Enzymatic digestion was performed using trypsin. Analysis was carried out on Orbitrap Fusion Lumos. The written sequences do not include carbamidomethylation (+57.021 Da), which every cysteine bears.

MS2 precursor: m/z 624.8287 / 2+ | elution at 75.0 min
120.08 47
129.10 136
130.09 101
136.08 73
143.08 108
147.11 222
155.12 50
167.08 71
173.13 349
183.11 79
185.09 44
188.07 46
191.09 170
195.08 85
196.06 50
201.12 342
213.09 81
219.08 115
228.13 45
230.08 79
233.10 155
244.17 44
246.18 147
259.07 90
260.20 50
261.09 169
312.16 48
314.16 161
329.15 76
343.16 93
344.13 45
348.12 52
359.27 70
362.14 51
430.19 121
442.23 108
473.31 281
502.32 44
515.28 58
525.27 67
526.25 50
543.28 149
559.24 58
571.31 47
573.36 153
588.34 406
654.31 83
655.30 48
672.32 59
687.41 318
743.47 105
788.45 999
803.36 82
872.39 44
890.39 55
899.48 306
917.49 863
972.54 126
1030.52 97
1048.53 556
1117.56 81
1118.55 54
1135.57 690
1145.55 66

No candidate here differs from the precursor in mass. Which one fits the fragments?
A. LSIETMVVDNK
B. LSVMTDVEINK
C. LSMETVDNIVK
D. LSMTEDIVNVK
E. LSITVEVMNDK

LSMETVDNIVK, labeled C.

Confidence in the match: 99%
Interpreted peaks:
- y1-H2O+, 129.10
- y1-NH3+, 130.09
- y1+, 147.11
- a2+, 173.13
- b2-H2O+, 183.11
- internal SM-CO, 191.09
- b2+, 201.12
- internal SM, 219.08
- internal NI, 228.13
- internal DN, 230.08
- internal ME-CO, 233.10
- y2+, 246.18
- internal ME, 261.09
- b3-H2O+, 314.16
- internal VDN, 329.15
- internal DNI, 343.16
- internal MET-H2O, 344.13
- internal SME, 348.12
- y3+, 359.27
- internal MET, 362.14
- internal TVDN, 430.19
- internal VDNI, 442.23
- y4+, 473.31
- y5-NH3+, 571.31
- y5+, 588.34
- y6+, 687.41
- y7+, 788.45
- b8-H2O+, 872.39
- b8+, 890.39
- y8-H2O+, 899.48
- y8+, 917.49
- y9-H2O+, 1030.52
- y9+, 1048.53
- y10-H2O+, 1117.56
- y10-NH3+, 1118.55
- y10+, 1135.57